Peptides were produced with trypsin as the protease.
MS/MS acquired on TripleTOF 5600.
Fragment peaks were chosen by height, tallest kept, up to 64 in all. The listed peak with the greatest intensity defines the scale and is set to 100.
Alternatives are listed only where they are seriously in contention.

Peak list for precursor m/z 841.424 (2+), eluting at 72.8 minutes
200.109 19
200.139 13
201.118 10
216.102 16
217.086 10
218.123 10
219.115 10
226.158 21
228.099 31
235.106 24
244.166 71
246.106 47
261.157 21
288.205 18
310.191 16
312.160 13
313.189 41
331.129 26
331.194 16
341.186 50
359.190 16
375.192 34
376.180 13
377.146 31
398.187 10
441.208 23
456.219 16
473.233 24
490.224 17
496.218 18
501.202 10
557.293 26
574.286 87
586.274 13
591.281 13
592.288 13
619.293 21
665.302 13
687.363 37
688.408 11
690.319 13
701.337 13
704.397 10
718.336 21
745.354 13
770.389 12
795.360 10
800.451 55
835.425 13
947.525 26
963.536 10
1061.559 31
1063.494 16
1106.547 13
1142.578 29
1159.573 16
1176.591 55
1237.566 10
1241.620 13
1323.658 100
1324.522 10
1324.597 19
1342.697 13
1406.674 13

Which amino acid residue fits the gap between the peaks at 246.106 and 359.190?
It works out to 113.084, which fits leucine or isoleucine (L/I) (residue mass 113.084).

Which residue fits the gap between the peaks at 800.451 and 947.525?
gap=147.074; residue=phenylalanine (F); residue mass=147.068

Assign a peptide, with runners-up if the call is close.
SGTIFDNFLITNDPK (very strong, 99%)

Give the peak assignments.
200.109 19 ?
200.139 13 ?
201.118 10 ?
216.102 16 ?
217.086 10 ?
218.123 10 ?
219.115 10 ?
226.158 21 ?
228.099 31 b3-H2O
235.106 24 ?
244.166 71 y2
246.106 47 b3
261.157 21 internal IF
288.205 18 ?
310.191 16 ?
312.160 13 ?
313.189 41 ?
331.129 26 ?
331.194 16 a4
341.186 50 b4-H2O
359.190 16 b4
375.192 34 ?
376.180 13 ?
377.146 31 internal FDN
398.187 10 ?
441.208 23 ?
456.219 16 ?
473.233 24 y4
490.224 17 ?
496.218 18 ?
501.202 10 ?
557.293 26 ?
574.286 87 y5
586.274 13 ?
591.281 13 ?
592.288 13 ?
619.293 21 ?
665.302 13 ?
687.363 37 y6
688.408 11 ?
690.319 13 ?
701.337 13 ?
704.397 10 ?
718.336 21 ?
745.354 13 ?
770.389 12 ?
795.360 10 ?
800.451 55 y7
835.425 13 ?
947.525 26 y8
963.536 10 ?
1061.559 31 y9
1063.494 16 ?
1106.547 13 ?
1142.578 29 ?
1159.573 16 y10-NH3
1176.591 55 y10
1237.566 10 ?
1241.620 13 ?
1323.658 100 b12
1324.522 10 ?
1324.597 19 ?
1342.697 13 ?
1406.674 13 ?

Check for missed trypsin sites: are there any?
It has none.

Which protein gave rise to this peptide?
Calreticulin (A0A8C7NJ57), residues 338 to 352 (not unique: other genes encoding it, 3).

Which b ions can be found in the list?
b3, b4 and b12.